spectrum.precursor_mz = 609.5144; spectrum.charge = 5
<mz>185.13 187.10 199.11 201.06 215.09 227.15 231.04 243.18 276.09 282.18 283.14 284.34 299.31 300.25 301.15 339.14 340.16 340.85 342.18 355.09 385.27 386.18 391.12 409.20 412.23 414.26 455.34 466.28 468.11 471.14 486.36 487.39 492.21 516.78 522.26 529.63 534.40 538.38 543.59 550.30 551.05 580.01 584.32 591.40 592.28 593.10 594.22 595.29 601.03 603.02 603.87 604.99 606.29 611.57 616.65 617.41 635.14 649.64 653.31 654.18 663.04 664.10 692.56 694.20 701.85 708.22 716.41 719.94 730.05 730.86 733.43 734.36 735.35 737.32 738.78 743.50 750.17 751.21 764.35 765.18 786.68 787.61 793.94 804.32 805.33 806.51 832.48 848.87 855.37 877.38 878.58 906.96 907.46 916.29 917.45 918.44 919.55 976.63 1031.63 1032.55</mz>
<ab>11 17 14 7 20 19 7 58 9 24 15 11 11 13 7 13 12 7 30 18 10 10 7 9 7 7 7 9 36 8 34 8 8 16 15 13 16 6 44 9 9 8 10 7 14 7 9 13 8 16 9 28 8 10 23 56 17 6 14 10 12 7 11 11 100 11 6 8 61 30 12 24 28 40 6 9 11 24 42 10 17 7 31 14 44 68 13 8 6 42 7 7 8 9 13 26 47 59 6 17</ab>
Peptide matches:
  DRHWLFTEFPELAPSHSHLTGVPLEK (99%)
PTMs: none
Precursor error: +0.1 ppm
Explained intensity: 22%
Bond coverage: 10 of 25
Taxon: Mus musculus
Neutral mass: 3042.536 Da
Residues the ladder does not order: D1-H3, T7-E8, F9-L12, P14-L19, T20-V22, P23-L24, E25-K26
Fragment annotation:
- 276.09: y2
- 391.12: b3-H2O
- 409.20: b3
- 468.11: y13^3
- 486.36: y4
- 487.39: y4 M+1
- 543.59: b8^2
- 595.29: b4
- 701.85: y13^2
- 708.22: b5
- 730.05: b11^2 or b18^3
- 737.32: y14^2
- 743.50: y7
- 786.68: b12^2
- 855.37: b6

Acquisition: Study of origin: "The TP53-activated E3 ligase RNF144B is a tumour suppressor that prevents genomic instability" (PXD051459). Biological source: Mus musculus. Sample details: material: oncogene-expressing (E1A, HRas G12V) mouse embryonic fibroblasts; genotype: Rnf144b knockdown (shRNA); medium: DMEM with 10% FBS. Enzymatic digestion was performed using trypsin. Acquisition: HCD on Orbitrap Eclipse. The fragment scans are low resolution (about ±0.5 m/z).